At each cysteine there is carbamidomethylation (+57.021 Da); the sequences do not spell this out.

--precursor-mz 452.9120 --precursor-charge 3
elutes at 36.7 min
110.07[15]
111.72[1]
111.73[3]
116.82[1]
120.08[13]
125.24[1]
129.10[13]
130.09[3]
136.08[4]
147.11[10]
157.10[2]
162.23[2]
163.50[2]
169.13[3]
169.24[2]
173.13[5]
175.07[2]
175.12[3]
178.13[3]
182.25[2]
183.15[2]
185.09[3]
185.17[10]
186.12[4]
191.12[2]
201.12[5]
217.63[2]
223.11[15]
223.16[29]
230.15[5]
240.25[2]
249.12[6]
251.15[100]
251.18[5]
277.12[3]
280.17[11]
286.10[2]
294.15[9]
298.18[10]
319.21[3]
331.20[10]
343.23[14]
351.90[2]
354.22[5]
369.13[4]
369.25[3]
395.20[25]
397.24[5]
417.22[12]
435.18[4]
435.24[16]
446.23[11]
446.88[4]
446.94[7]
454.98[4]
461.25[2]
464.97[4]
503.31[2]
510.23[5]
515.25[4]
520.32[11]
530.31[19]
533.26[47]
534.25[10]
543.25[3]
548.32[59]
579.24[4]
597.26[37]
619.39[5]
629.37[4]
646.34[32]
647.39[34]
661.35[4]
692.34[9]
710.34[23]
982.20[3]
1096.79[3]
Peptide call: HLPSLVLSDTM[+15.9949]K
Est. probability: 99%
Other candidates: nothing close
Elemental formula: C59H101N15O19S
Monoisotopic mass: 1355.7119 Da
Mass error: +1.7 ppm
Intensity explained: 76%
Cleavages seen: 9 of 11
Protein match: Coiled-coil domain-containing protein 117 (CCDC117, Q8IWD4)
Location: 171-182
Taxon: Homo sapiens
Order not shown by the fragments: H1-L2, P3-S4
Fragment ions:
110.07	imm(H)
129.10	y1-H2O
130.09	y1-NH3
147.11	y1
157.10	internal-PS-CO
173.13	internal-SL-CO
185.09	internal-PS
201.12	internal-SL
223.16	a2
230.15	y2-CH4SO
251.15	b2
280.17	internal-LPS-H2O
294.15	y2
298.18	internal-LPS
331.20	y3-CH4SO
395.20	y3
397.24	internal-PSLV
417.22	b4-H2O
435.24	b4
446.23	y4-CH4SO
510.23	y4
520.32	a5
530.31	b5-H2O
533.26	y5-CH4SO
548.32	b5
579.24	y5-H2O
597.26	y5
619.39	a6
646.34	y6-CH4SO
647.39	b6
692.34	y6-H2O
710.34	y6

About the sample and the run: The sample analysed here came from Homo sapiens. MS/MS fragmentation: HCD.